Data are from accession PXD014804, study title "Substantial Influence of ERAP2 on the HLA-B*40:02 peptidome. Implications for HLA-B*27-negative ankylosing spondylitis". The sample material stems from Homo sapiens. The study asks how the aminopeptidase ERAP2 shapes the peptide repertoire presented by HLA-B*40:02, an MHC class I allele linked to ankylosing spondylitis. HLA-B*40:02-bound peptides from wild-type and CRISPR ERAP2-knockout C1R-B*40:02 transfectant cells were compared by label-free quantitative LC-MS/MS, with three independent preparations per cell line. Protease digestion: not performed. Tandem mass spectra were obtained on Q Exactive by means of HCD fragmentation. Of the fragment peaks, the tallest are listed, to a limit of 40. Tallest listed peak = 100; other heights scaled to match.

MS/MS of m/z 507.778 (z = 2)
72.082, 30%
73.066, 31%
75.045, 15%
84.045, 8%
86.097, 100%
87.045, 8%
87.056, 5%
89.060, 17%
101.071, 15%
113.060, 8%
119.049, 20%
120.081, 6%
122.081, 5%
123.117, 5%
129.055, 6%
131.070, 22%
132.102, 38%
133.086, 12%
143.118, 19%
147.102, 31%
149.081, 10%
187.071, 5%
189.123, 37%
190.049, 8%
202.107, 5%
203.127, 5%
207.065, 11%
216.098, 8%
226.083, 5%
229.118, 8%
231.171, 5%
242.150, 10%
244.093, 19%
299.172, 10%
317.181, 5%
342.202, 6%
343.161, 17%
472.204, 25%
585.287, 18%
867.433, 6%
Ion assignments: y1 at 132.102; y2 at 189.123; y3 at 317.181; b2 at 244.093; b3 at 343.161; b4 at 472.204; b5 at 585.287; y3-H2O at 299.172; b2-H2O at 226.083; a1 at 87.056; a2 at 216.098; internal-EV at 229.118; internal-LQ at 242.150; internal-VEI at 342.202; imm(V) at 72.082; imm(E-H2O) at 84.045; imm(L/I) at 86.097; imm(Q) at 101.071
Sequences that fit:
  NEVEILQGL, 0.99
Modifications: none; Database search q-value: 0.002; From protein: A-kinase anchor protein 13 (AKAP13, Q12802); Position in protein: 2426-2434; Measured neutral mass: 1013.541 Da; Order taken from the database: N1-E2